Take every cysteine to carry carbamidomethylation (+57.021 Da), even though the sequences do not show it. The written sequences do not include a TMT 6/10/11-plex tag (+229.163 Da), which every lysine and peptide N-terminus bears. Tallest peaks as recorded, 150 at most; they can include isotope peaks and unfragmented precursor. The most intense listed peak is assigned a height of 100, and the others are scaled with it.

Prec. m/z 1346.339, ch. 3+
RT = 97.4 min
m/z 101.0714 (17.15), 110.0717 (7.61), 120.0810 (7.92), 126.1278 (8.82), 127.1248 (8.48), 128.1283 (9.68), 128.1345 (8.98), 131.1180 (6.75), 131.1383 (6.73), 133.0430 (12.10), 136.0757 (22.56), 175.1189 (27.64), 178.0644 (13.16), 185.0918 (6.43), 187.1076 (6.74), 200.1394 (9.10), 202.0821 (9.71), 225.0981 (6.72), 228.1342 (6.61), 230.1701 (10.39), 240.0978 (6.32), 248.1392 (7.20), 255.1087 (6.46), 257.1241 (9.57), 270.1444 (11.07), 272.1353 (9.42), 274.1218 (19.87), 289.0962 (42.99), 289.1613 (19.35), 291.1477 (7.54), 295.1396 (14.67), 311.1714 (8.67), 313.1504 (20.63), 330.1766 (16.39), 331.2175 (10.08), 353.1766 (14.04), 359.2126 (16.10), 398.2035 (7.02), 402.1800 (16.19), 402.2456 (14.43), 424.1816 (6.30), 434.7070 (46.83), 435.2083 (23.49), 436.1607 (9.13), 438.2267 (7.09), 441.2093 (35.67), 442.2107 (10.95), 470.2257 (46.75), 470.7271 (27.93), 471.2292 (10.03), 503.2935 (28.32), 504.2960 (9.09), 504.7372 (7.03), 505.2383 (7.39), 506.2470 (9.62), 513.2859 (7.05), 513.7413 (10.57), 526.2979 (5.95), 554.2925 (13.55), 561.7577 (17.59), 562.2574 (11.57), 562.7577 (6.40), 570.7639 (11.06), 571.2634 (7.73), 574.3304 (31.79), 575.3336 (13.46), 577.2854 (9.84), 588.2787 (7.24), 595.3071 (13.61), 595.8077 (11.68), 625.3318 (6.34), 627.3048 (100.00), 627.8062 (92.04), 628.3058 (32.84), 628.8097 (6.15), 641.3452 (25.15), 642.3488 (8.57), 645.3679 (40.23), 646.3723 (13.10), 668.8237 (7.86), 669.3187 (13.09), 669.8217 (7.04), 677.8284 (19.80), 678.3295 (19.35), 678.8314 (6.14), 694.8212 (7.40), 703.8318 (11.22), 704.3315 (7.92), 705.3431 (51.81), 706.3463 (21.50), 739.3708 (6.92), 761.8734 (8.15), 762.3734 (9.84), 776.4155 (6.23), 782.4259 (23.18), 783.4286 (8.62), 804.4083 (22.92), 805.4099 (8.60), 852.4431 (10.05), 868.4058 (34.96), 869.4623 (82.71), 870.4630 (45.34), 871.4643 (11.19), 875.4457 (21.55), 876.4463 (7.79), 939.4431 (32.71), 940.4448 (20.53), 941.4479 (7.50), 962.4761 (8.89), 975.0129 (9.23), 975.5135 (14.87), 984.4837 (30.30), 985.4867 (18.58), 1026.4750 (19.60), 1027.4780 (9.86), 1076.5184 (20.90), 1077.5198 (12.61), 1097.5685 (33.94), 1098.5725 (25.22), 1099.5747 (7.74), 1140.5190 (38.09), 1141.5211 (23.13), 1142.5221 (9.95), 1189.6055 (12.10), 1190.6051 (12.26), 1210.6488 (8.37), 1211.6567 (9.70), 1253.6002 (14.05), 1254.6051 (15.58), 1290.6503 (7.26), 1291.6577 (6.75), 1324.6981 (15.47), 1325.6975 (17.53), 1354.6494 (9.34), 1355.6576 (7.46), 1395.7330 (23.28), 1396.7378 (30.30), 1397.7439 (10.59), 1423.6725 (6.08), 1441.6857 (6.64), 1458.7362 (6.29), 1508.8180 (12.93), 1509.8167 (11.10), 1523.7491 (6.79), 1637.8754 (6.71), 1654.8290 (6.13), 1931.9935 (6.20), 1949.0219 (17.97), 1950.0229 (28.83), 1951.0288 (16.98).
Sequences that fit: {"EM(+15.99)AQYASNITSVLCQFPSQQIANILDSHAATLNR": "near certain, 99%"}
Calculated monoisotopic mass: 4035.9985 Da; Share of listed intensity explained: 67%; Protein match: Acetyl-CoA carboxylase 1 (Acaca, Q5SWU9); Residues: 920-953; Organism: Mus musculus; Neutral mass: 4035.995 Da; Residues whose order the peaks leave open: V12-F16, P17-Q20
Marked peaks:
ion	m/z
immonium Q	101.07
immonium H	110.07
immonium F	120.08
reporter	126.13
reporter	127.12
reporter	128.13
reporter	128.13
reporter	131.14
immonium C(cam)	133.04
immonium Y	136.08
y1+	175.12
PS internal	185.09
SV internal	187.11
NI-CO internal	200.14
SN internal	202.08
SH internal	225.10
NI internal	228.13
intact tag	230.17
QQ internal	257.12
y2-NH3+	272.14
LC internal	274.12
CQ internal	289.10
y2+	289.16
PSQ-H2O internal	295.14
PSQ internal	313.15
a1+	331.22
b1+	359.21
LCQ internal	402.18
y3+	402.25
PSQQ internal	441.21
PSQQ internal isotope	442.21
y4+	503.29
y4+ isotope	504.30
b2+	506.25
b3-CH4SO+	513.29
PSQQI internal	554.29
y5+	574.33
y5+ isotope	575.33
b3+	577.29
PSQQIA internal	625.33
b4-CH4SO+	641.35
b4-CH4SO+ isotope	642.35
y6+	645.37
y6+ isotope	646.37
b4+	705.34
b4+ isotope	706.35
y7+	782.43
y7+ isotope	783.43
b5-CH4SO+	804.41
b5-CH4SO+ isotope	805.41
b5+	868.41
y8+	869.46
y8+ isotope	870.46
y8+ 2nd isotope	871.46
b6-CH4SO+	875.45
b6-CH4SO+ isotope	876.45
b6+	939.44
b6+ isotope	940.44
b6+ 2nd isotope	941.45
b7-CH4SO+	962.48
y18++	975.01
y18++ isotope	975.51
y9+	984.48
y9+ isotope	985.49
b7+	1026.48
b7+ isotope	1027.48
b8-CH4SO+	1076.52
b8-CH4SO+ isotope	1077.52
y10+	1097.57
y10+ isotope	1098.57
y10+ 2nd isotope	1099.57
b8+	1140.52
b8+ isotope	1141.52
b8+ 2nd isotope	1142.52
b9-CH4SO+	1189.61
b9-CH4SO+ isotope	1190.61
y11+	1210.65
y11+ isotope	1211.66
b9+	1253.60
b9+ isotope	1254.61
b10-CH4SO+	1290.65
b10-CH4SO+ isotope	1291.66
y12+	1324.70
y12+ isotope	1325.70
b10+	1354.65
b10+ isotope	1355.66
y13+	1395.73
y13+ isotope	1396.74
y13+ 2nd isotope	1397.74
b11-H2O+	1423.67
b11+	1441.69
y14+	1508.82
y14+ isotope	1509.82
y18-NH3+	1931.99
y18+	1949.02
y18+ isotope	1950.02
y18+ 2nd isotope	1951.03

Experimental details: organism=Mus musculus. Experimental condition: material: CD4+ T cell blasts; extract: streptavidin affinity purification; mixed: p110δ-AviTag vs control pull-down, unstimulated vs TCR-stimulated. The proteins had been digested by trypsin. Peptides were fragmented with HCD and the spectra were recorded on Q Exactive Plus.